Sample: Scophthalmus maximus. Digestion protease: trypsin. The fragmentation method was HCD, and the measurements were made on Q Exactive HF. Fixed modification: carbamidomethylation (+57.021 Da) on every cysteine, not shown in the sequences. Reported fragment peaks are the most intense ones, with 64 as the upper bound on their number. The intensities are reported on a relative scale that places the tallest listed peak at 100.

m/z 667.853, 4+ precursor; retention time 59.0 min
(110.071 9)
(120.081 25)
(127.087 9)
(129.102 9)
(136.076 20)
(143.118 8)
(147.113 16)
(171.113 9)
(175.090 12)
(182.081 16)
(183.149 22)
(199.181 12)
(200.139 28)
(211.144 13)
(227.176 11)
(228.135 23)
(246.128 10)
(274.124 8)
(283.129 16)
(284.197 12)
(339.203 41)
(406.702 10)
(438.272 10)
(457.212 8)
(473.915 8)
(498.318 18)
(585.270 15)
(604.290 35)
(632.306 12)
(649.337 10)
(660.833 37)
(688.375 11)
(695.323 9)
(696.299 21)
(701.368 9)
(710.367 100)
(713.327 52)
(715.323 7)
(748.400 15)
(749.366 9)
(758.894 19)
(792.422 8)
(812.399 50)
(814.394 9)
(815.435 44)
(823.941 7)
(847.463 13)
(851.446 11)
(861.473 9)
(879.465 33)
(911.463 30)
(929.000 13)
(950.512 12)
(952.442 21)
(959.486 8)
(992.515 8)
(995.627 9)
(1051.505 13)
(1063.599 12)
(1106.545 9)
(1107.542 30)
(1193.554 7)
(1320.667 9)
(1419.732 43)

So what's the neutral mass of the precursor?
2667.383 Da, calculated as (m/z − 1.00728) × 4.

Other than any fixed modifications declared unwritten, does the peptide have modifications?
Yes, oxidation on M20.

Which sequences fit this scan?
ILFLHSEDDHLVPIQVVQQM(ox)YK
Confidence in the match: near certain

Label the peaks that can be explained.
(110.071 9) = imm. H
(120.081 25) = imm. F
(127.087 9) = n/a
(129.102 9) = y1-H2O
(136.076 20) = imm. Y
(143.118 8) = n/a
(147.113 16) = y1
(171.113 9) = n/a
(175.090 12) = n/a
(182.081 16) = n/a
(183.149 22) = int PI-CO
(199.181 12) = a2
(200.139 28) = int QV-CO
(211.144 13) = int PI
(227.176 11) = b2
(228.135 23) = int QV
(246.128 10) = n/a
(274.124 8) = n/a
(283.129 16) = n/a
(284.197 12) = n/a
(339.203 41) = int PIQ
(406.702 10) = y6²⁺
(438.272 10) = int VPIQ
(457.212 8) = y3
(473.915 8) = b12³⁺
(498.318 18) = n/a
(585.270 15) = y4
(604.290 35) = b10²⁺
(632.306 12) = n/a
(649.337 10) = n/a
(660.833 37) = b11²⁺
(688.375 11) = n/a
(695.323 9) = n/a
(696.299 21) = y5-NH3
(701.368 9) = b12-H2O²⁺
(710.367 100) = b12²⁺
(713.327 52) = y5
(715.323 7) = n/a
(748.400 15) = y6-CH4SO
(749.366 9) = n/a
(758.894 19) = b13²⁺
(792.422 8) = n/a
(812.399 50) = y6
(814.394 9) = n/a
(815.435 44) = b14²⁺
(823.941 7) = n/a
(847.463 13) = y7-CH4SO
(851.446 11) = n/a
(861.473 9) = n/a
(879.465 33) = b15²⁺
(911.463 30) = y7
(929.000 13) = b16²⁺
(950.512 12) = n/a
(952.442 21) = n/a
(959.486 8) = n/a
(992.515 8) = n/a
(995.627 9) = n/a
(1051.505 13) = n/a
(1063.599 12) = n/a
(1106.545 9) = n/a
(1107.542 30) = n/a
(1193.554 7) = n/a
(1320.667 9) = b11
(1419.732 43) = b12

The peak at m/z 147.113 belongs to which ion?
m/z 147.113 is y1: the last residue (K), charge 1+.